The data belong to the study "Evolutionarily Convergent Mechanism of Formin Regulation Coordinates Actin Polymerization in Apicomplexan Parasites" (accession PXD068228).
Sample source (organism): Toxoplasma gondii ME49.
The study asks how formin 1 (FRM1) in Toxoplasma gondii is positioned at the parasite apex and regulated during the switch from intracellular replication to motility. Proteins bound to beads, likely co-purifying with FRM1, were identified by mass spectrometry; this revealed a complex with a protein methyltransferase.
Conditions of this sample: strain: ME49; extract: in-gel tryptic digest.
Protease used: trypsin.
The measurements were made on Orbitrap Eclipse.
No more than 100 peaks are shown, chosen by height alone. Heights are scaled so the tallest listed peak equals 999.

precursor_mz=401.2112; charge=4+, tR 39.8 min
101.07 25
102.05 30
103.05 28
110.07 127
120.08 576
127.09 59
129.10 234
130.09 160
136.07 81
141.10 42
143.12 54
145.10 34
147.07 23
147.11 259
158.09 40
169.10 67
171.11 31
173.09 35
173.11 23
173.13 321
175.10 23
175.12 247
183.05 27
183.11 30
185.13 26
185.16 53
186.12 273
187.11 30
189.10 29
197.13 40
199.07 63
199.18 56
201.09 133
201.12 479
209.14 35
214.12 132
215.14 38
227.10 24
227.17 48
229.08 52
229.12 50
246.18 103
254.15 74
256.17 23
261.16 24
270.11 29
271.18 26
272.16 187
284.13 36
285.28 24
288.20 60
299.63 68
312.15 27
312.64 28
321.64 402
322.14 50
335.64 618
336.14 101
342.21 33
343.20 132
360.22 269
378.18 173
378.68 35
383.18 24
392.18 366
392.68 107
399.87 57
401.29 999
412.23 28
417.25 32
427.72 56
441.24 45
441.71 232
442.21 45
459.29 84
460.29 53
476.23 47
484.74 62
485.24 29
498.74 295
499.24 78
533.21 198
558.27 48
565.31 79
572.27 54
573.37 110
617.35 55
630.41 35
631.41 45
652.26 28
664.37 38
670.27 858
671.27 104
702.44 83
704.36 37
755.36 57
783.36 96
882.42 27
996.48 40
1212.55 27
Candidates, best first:
#1 TRC(+57.02)DHIVNFVNVK, high, 99%
Formula: C69H112N22O20S
Calculated mass: 1600.8144 Da
Precursor mass error: +0.8 ppm
Species: Toxoplasma gondii
Order not shown by the fragments: T1-D4
Identified fragments: {"110.07": "immonium H", "120.08": "immonium F", "129.10": "y1-H2O", "130.09": "y1-NH3", "147.11": "y1", "186.12": "int(VN-CO)", "201.09": "b3-NH3^2+", "214.12": "int(VN)", "246.18": "y2", "335.64": "b5^2+", "336.14": "b5^2+ isotope", "342.21": "y3-H2O", "343.20": "y3-NH3", "360.22": "y3", "383.18": "b6-H2O^2+", "392.18": "b6^2+", "392.68": "b6^2+ isotope", "441.71": "b7^2+", "459.29": "y4", "498.74": "b8^2+", "499.24": "b8^2+ isotope", "533.21": "b4", "572.27": "b9^2+", "652.26": "b5-H2O", "670.27": "b5", "671.27": "b5 isotope", "755.36": "a6", "783.36": "b6", "882.42": "b7"}